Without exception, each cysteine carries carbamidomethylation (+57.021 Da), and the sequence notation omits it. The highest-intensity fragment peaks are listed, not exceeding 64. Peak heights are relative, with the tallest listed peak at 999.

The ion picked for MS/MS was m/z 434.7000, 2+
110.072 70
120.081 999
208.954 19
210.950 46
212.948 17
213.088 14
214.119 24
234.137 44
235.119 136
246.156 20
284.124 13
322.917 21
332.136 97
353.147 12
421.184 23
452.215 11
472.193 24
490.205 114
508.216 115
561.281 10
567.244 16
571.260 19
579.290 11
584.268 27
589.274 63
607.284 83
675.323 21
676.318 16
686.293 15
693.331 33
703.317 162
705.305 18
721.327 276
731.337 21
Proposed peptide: FNVSN[+0.9840]MR
Estimated confidence: probable, 90%
Molecular formula: C36H57N11O12S
Mass error: -6.3 ppm
Explained intensity: 71%
Bond coverage: 4 of 6
Residues whose order the peaks leave open: N5-R7
Peak annotations:
110.072 70 n/a
120.081 999 imm(F)
208.954 19 n/a
210.950 46 n/a
212.948 17 n/a
213.088 14 n/a
214.119 24 internal-NV
234.137 44 n/a
235.119 136 n/a
246.156 20 n/a
284.124 13 n/a
322.917 21 n/a
332.136 97 n/a
353.147 12 n/a
421.184 23 y3
452.215 11 n/a
472.193 24 n/a
490.205 114 y4-H2O
508.216 115 y4
561.281 10 n/a
567.244 16 n/a
571.260 19 n/a
579.290 11 n/a
584.268 27 n/a
589.274 63 y5-H2O
607.284 83 y5
675.323 21 n/a
676.318 16 n/a
686.293 15 n/a
693.331 33 n/a
703.317 162 y6-H2O
705.305 18 n/a
721.327 276 y6
731.337 21 n/a

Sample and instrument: The origin of the sample is Homo sapiens. Fragmentation used: HCD.